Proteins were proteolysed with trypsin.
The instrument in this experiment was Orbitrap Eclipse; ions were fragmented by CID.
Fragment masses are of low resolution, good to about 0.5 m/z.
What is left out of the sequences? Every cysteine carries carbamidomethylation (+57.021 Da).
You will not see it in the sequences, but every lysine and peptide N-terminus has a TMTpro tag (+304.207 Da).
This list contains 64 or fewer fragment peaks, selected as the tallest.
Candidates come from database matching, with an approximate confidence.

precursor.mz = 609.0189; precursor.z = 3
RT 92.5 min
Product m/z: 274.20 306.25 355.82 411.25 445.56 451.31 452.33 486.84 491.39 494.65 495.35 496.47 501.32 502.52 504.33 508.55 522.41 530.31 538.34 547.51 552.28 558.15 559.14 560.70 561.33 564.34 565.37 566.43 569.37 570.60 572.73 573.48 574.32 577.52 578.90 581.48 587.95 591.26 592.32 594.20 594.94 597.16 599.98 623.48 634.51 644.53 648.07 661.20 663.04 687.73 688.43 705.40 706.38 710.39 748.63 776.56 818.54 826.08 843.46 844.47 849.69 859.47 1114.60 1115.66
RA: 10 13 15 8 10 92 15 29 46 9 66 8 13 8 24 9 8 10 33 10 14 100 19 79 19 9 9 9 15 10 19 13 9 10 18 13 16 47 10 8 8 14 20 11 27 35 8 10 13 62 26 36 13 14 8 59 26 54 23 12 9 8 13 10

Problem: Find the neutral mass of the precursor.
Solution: 1824.035 Da. Working: subtract the proton mass 1.00728 from the m/z, then multiply by 3.

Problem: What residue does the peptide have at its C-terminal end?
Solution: It is arginine (R).

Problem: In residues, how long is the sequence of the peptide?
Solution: Length: 14 residues.

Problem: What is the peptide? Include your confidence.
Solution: SMANLSVLFGQVVR
Estimated confidence: almost certain

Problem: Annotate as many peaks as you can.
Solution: 274.20: y2 | 411.25: b5(2+) | 495.35: a2 or b7-H2O(2+) | 501.32: y4 | 504.33: b7(2+) | 558.15: y5 | 559.14: y5 iso1 | 560.70: b8(2+) | 594.20: b3 | 634.51: b9(2+) | 663.04: b10(2+) | 705.40: y6 | 706.38: y6 iso1 | 776.56: b12(2+) | 818.54: y7 | 826.08: b13(2+)